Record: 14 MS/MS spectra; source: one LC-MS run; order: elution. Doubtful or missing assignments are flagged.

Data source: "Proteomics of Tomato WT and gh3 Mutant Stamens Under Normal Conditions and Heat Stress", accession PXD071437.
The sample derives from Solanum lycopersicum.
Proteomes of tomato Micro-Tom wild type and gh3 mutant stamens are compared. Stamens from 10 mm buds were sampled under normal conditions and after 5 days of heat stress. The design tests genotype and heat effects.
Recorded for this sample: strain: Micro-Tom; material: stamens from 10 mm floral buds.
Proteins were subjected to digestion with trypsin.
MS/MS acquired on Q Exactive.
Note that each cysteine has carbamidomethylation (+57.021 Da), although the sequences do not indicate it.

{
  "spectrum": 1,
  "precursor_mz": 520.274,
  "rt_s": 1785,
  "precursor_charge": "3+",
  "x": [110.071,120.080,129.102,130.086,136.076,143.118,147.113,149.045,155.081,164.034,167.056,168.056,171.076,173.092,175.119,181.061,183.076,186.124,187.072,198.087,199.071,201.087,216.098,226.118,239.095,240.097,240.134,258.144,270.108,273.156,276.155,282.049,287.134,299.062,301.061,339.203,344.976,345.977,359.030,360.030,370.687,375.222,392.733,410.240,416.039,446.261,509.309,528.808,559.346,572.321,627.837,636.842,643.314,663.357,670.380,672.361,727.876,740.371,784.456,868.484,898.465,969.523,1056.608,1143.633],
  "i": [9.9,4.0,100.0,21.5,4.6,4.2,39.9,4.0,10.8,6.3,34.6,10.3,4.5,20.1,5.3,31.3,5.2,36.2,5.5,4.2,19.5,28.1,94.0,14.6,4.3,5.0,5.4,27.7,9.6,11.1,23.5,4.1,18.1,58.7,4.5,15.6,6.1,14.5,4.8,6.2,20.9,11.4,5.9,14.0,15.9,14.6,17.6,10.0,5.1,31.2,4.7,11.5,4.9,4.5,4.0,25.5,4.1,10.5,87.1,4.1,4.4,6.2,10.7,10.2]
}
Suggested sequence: no peptide assigned
Observed mass: 1557.800 Da

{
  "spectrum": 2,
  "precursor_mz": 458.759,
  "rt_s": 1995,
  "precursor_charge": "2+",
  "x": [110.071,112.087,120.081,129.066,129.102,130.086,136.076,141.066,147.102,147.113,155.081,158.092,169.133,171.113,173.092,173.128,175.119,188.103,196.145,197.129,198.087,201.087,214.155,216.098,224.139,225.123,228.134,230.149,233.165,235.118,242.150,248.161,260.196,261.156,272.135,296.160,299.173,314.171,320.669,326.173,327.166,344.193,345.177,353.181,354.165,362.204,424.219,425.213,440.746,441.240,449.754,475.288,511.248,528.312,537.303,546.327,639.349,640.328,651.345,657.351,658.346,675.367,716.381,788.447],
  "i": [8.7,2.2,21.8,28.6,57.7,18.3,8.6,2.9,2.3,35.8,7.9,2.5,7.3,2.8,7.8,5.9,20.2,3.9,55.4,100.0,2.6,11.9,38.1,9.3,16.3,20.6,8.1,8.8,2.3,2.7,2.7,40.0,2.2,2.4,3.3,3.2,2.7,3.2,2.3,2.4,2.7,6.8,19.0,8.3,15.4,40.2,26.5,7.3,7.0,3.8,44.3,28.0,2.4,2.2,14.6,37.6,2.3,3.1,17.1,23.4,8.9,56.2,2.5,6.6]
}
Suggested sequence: QLEAAEKK [0.95]
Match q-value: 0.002
Observed mass: 915.503 Da
Labelled peaks: 129.102 -> y(1)-H2O | 130.086 -> y(1)-NH3 | 147.113 -> y(1) | 173.092 -> internal EA-CO | 201.087 -> internal EA | 214.155 -> a(2) | 224.139 -> b(2)-H2O | 225.123 -> b(2)-NH3 | 242.150 -> b(2) | 296.160 -> internal LEA-H2O | 314.171 -> internal LEA | 353.181 -> b(3)-H2O | 354.165 -> b(3)-NH3 | 424.219 -> b(4)-H2O | 449.754 -> p-H2O 2+ | 475.288 -> y(4) | 528.312 -> y(5)-H2O | 546.327 -> y(5) | 657.351 -> y(6)-H2O | 658.346 -> y(6)-NH3 | 675.367 -> y(6) | 788.447 -> y(7)

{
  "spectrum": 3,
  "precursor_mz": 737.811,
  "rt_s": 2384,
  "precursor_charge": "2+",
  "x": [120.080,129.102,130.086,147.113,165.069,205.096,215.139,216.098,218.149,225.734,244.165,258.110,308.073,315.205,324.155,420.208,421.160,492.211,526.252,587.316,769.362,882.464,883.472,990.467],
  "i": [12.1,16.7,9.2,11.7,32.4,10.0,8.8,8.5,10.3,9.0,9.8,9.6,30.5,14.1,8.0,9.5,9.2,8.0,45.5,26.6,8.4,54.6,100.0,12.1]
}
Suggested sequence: M(+15.99)CIGNNFGM(+15.99)AEAK [0.90]
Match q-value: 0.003
Observed mass: 1473.607 Da
Labelled peaks: 120.080 -> immonium F | 129.102 -> y(1)-H2O | 130.086 -> y(1)-NH3 | 147.113 -> y(1) | 218.149 -> y(2) | 308.073 -> b(2) | 421.160 -> b(3) | 769.362 -> y(7) | 990.467 -> y(10)-CH4SO

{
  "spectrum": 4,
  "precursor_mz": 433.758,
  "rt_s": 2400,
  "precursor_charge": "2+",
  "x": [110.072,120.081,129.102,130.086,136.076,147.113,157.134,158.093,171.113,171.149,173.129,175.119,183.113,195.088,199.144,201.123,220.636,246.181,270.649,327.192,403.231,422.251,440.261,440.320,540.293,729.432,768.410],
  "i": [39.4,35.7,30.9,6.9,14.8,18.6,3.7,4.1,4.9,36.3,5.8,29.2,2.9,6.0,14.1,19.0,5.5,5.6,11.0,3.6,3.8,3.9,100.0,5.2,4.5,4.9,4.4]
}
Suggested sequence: VVLDPPAR [0.35]
Observed mass: 865.501 Da
Labelled peaks: 158.093 -> y(1)-NH3 | 171.149 -> a(2) | 175.119 -> y(1) | 199.144 -> b(2) | 220.636 -> y(4) 2+ | 422.251 -> y(4)-H2O | 440.261 -> y(4)

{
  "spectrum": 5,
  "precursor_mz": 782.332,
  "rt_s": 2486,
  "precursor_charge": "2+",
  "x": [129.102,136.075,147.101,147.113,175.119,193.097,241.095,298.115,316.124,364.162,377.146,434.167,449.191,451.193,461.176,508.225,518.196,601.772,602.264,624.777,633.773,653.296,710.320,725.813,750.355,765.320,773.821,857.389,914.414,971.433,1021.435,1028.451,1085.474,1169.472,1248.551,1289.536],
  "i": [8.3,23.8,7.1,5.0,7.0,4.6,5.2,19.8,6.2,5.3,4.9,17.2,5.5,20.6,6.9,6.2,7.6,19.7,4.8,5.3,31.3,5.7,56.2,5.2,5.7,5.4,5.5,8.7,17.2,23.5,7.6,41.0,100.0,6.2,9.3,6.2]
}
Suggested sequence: no reliable match
Observed mass: 1562.649 Da

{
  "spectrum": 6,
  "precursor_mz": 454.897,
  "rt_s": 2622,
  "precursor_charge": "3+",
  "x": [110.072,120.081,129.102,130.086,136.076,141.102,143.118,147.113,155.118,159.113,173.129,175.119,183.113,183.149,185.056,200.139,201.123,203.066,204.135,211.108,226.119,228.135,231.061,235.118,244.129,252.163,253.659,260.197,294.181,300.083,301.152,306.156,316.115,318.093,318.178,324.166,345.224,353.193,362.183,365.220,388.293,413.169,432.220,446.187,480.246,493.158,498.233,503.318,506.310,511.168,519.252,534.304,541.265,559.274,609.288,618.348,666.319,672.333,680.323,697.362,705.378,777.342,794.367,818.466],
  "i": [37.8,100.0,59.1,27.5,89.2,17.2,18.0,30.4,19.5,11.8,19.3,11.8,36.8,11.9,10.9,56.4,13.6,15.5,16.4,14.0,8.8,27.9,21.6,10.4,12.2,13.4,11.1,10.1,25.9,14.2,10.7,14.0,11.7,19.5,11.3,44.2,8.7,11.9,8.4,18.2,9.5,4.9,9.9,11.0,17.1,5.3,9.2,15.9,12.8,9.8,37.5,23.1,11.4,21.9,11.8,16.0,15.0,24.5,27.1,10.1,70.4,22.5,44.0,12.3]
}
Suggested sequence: SVHPIYFSNNGK [0.98]
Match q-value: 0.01
Observed mass: 1361.669 Da
Labelled peaks: 110.072 -> immonium H | 120.081 -> immonium F | 129.102 -> y(1)-H2O | 130.086 -> y(1)-NH3 | 136.076 -> immonium Y | 147.113 -> y(1) | 159.113 -> a(2) | 204.135 -> y(2) | 301.152 -> y(3)-NH3 | 306.156 -> b(3)-H2O | 318.178 -> y(3) | 324.166 -> b(3) | 432.220 -> y(4) | 506.310 -> a(5) | 519.252 -> y(5) | 534.304 -> b(5) | 666.319 -> y(6) | 697.362 -> b(6)
Likely co-fragmented peptide: INAEDAFK (2+, m/z 454.23): 228.135 -> b(2) | 294.181 -> y(2) | 365.220 -> y(3) | 480.246 -> y(4) | 609.288 -> y(5) | 680.323 -> y(6) | 794.367 -> y(7)

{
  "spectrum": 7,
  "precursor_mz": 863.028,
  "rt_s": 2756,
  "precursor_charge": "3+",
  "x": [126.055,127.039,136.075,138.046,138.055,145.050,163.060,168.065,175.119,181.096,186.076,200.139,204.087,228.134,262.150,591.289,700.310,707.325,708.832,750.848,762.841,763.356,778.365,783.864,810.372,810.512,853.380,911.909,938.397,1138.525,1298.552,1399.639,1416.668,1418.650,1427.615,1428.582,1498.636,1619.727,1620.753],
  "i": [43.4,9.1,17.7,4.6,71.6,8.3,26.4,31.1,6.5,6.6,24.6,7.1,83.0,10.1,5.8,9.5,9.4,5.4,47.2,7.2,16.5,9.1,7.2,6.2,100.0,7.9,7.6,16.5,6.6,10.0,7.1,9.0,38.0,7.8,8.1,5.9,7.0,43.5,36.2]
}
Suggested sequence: none found
Observed mass: 2586.062 Da

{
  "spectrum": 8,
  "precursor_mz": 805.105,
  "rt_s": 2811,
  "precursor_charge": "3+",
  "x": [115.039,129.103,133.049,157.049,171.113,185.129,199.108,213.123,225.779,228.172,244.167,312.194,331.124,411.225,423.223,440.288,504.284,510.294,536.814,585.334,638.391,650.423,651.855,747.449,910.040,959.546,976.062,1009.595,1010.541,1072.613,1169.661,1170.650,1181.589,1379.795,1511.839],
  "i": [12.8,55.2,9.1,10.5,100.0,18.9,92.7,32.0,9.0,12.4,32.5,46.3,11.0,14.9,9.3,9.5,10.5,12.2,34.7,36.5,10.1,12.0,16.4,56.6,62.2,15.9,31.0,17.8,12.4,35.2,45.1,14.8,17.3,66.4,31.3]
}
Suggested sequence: no reliable match
Observed mass: 2412.293 Da

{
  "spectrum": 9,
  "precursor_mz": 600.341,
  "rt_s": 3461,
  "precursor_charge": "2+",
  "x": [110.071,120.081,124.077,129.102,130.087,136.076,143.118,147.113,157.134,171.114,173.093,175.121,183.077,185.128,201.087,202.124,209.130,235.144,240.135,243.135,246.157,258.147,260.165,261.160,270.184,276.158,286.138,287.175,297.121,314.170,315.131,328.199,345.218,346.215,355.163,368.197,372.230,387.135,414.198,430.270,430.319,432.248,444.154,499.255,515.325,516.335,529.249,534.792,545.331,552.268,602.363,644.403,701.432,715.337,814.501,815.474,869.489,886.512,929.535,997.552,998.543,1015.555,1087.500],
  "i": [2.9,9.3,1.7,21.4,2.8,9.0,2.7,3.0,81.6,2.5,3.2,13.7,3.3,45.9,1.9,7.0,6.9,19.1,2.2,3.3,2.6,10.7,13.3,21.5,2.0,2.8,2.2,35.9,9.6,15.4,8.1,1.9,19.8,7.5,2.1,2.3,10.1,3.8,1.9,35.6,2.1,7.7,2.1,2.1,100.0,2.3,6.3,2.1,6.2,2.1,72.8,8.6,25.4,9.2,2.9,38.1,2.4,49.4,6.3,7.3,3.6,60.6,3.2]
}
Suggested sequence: ELAALGDRLNK [0.60]
Observed mass: 1198.667 Da
Labelled peaks: 129.102 -> y(1)-H2O | 130.087 -> y(1)-NH3 | 147.113 -> y(1) | 243.135 -> b(2) | 314.170 -> b(3) | 815.474 -> y(7) | 869.489 -> y(8)-NH3 | 886.512 -> y(8)

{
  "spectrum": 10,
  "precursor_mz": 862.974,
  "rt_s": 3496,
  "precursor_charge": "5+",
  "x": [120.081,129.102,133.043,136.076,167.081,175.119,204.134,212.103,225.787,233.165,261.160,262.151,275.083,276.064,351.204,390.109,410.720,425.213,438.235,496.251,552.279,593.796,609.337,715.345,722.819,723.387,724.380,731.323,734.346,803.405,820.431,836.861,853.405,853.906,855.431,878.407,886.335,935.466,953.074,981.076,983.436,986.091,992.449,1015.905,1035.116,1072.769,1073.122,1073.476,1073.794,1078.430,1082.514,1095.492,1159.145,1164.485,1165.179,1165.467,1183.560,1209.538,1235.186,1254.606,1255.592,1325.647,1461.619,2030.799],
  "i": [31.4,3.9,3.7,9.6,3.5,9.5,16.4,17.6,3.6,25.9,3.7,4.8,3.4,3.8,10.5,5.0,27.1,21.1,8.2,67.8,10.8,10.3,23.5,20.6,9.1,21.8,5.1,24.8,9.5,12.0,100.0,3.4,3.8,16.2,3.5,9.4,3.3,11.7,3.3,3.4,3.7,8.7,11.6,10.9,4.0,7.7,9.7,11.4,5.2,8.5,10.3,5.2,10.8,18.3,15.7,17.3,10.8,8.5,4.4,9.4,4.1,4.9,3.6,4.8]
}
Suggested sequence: no peptide assigned
Observed mass: 4309.834 Da

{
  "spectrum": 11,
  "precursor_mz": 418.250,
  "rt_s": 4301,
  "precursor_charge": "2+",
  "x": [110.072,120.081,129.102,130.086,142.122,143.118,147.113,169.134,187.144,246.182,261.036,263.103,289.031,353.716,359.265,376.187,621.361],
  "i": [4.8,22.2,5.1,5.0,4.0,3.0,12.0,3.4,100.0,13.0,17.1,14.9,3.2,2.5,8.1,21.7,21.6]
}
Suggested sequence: TIFDIVK [0.90]
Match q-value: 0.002
Observed mass: 834.485 Da
Labelled peaks: 120.081 -> immonium F | 129.102 -> y(1)-H2O | 130.086 -> y(1)-NH3 | 147.113 -> y(1) | 187.144 -> a(2) | 246.182 -> y(2) | 263.103 -> internal FD | 359.265 -> y(3) | 376.187 -> internal IFD | 621.361 -> y(5)

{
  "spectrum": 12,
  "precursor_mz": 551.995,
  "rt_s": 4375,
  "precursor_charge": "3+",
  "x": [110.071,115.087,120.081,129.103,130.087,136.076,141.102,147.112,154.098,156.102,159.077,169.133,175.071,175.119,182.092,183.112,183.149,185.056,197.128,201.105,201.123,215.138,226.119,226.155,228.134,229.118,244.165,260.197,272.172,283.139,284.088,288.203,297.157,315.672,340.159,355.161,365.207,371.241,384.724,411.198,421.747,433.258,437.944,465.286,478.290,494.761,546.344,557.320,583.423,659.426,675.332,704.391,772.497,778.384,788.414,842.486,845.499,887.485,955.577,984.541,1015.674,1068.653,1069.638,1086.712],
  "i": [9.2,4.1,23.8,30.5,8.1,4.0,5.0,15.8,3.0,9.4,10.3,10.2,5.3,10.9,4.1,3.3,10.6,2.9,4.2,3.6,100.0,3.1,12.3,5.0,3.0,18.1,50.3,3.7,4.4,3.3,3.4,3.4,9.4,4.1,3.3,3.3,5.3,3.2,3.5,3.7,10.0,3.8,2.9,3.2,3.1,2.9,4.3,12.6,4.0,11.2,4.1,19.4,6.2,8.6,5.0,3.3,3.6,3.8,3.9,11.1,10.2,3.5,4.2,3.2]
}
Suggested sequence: DINPQAPVHVLIIPK [0.80]
Observed mass: 1652.963 Da
Labelled peaks: 110.071 -> immonium H | 129.103 -> y(1)-H2O | 130.087 -> y(1)-NH3 | 147.112 -> y(1) | 201.123 -> a(2) | 226.155 -> y(2)-H2O | 229.118 -> b(2) | 244.165 -> y(2) | 297.157 -> internal PQA | 411.198 -> internal NPQA | 433.258 -> internal PVHV | 437.944 -> y(12) 3+ | 546.344 -> internal PVHVL | 583.423 -> y(5) | 659.426 -> internal PVHVLI | 1015.674 -> y(9) | 1086.712 -> y(10)

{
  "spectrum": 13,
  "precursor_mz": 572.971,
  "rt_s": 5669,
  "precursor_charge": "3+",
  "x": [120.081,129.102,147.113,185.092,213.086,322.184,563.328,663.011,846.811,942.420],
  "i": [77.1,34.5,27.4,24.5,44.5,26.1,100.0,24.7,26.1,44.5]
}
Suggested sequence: KEFFSTSDVLQIFR [0.60]
Observed mass: 1715.891 Da
Labelled peaks: 120.081 -> immonium F | 322.184 -> y(2) | 563.328 -> y(4) | 942.420 -> b(8)

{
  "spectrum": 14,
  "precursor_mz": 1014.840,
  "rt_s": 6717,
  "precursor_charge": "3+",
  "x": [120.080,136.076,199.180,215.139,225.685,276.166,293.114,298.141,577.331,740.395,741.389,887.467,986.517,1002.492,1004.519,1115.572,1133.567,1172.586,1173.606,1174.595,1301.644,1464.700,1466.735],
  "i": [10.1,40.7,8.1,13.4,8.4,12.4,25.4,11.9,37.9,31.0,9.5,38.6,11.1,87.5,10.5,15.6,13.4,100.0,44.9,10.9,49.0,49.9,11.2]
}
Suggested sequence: unidentified
Observed mass: 3041.498 Da